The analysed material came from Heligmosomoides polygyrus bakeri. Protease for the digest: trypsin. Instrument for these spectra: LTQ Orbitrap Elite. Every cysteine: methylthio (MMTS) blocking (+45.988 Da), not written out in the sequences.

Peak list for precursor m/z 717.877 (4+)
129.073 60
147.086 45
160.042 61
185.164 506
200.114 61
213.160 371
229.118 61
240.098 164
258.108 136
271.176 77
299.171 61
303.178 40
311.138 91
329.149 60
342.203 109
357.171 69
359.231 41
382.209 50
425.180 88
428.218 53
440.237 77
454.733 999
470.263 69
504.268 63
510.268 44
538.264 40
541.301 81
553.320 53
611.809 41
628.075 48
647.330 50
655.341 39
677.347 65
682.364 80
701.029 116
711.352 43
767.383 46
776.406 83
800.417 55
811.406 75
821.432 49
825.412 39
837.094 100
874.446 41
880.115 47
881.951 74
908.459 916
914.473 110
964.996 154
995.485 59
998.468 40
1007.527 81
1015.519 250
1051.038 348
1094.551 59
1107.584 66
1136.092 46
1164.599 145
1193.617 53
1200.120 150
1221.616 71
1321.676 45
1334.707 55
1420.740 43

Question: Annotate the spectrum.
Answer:
m/z 303.18: y2 +QR
m/z 440.24: y3 +H
m/z 553.32: y4 +I
m/z 682.36: y5 +E
m/z 811.41: y6 +E
m/z 908.46: y7 +P
m/z 454.73: y7^2
m/z 1007.53: y8 +V
m/z 504.27: y8^2
m/z 1221.62: y10 +DV
m/z 1334.71: y11 +L
m/z 821.43: y14^2 +GHI
m/z 914.47: y16^2 +GE
m/z 965.00: y17^2 +T
m/z 1015.52: y18^2 +T
m/z 677.35: y18^3
m/z 1051.04: y19^2 +A
m/z 701.03: y19^3
m/z 1107.58: y20^2 +I
m/z 1136.09: y21^2 +G
m/z 1164.60: y22^2 +G
m/z 1200.12: y23^2 +A
m/z 800.42: y23^3
m/z 213.16: b2 +IV
m/z 342.20: b3 +E
m/z 470.26: b4 +Q
m/z 541.30: b5 +A
m/z 655.34: b7 +GG
m/z 711.35: b15^2
m/z 881.95: b18^2 +ILD
m/z 185.16: a2
m/z 229.12: internal VE
m/z 240.10: internal EQ-18
m/z 258.11: internal EQ
m/z 299.17: internal AGGI
m/z 311.14: internal EQA-18
m/z 329.15: internal EQA

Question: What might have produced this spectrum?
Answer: {"IVEQAGGIATTGEGHILDVVPEEIHQR": 0.99}

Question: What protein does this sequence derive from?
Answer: fructose-bisphosphatase (HPBE_LOCUS16300, A0A3P8BJH0), residues 206 to 232.

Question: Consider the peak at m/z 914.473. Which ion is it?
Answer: The ion y16^2 gives the peak at m/z 914.473; it corresponds to the last 16 residues (GEGHILDVVPEEIHQR), charge 2+.

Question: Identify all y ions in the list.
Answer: y2, y3, y4, y5, y6, y7, y8, y10, y11, y14, y16, y17, y18, y19, y20, y21, y22 and y23.